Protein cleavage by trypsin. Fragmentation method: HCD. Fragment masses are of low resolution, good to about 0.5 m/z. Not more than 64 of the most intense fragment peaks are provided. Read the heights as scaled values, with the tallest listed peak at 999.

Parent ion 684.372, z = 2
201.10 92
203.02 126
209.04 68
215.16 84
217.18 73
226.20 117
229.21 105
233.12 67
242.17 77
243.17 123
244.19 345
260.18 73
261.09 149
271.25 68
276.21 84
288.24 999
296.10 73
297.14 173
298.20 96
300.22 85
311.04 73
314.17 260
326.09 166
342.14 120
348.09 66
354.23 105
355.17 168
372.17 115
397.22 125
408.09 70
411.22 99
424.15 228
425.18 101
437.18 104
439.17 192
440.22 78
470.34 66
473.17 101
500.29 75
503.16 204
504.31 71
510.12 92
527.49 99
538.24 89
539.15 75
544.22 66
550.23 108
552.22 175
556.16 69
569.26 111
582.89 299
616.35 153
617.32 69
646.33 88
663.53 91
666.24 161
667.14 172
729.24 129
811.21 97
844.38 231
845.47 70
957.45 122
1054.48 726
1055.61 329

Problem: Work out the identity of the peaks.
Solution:
y2 +PK	244.19
y3 +Q	372.17
y4 +M	503.16
y5 +L	616.35
y6 +L	729.24
y7 +D	844.38
y8 +I	957.45
y9 +P	1054.48
b3 +ANQ	314.17
b4 +P	411.22
y3-18	354.23
y3-17	355.17
y8-18^2	470.34
b3-18	296.10
b3-17	297.14
y4+i	504.31
y5+i	617.32
y7+i	845.47
y9+i	1055.61

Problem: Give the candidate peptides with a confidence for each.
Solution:
1. ANQPIDLLMQPK: secure

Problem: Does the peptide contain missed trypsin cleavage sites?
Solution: There are none.